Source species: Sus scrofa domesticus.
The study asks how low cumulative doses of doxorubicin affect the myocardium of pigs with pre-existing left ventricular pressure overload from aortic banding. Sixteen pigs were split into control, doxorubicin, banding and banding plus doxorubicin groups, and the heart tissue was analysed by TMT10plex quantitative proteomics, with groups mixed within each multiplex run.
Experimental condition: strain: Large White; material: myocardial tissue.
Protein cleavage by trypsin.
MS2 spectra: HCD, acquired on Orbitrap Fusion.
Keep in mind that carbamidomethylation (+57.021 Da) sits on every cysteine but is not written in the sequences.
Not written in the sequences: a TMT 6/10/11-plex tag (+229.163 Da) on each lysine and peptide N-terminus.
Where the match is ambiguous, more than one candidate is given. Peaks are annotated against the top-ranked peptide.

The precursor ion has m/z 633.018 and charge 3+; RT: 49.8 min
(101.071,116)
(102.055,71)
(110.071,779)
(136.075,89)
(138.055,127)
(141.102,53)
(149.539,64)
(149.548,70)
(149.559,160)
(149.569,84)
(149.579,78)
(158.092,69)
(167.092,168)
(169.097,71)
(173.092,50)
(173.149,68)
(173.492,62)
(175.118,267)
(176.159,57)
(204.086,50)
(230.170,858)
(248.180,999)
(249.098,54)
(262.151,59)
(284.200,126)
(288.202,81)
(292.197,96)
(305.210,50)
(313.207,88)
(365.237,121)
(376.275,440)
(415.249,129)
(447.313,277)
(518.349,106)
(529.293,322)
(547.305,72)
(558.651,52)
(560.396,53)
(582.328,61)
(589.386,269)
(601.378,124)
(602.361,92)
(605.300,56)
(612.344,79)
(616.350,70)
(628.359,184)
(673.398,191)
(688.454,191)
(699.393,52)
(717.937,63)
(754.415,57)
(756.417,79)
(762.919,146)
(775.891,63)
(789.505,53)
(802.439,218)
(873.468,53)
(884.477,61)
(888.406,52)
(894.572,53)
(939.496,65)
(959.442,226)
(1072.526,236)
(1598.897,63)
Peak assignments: immonium H 110.071 | intact tag 230.170 | a_1 313.207 | y_1 376.275 | y_2 447.313 | y_3 518.349 | y_4 589.386 | b_10^2 605.300 | y_5 688.454 | b_7 888.406 | b_8 959.442 | b_9 1072.526
ID: Q[-17.0265]ACSGATALHVAAAK
Confidence in the match: medium, 65%
Measured neutral mass: 1896.032 Da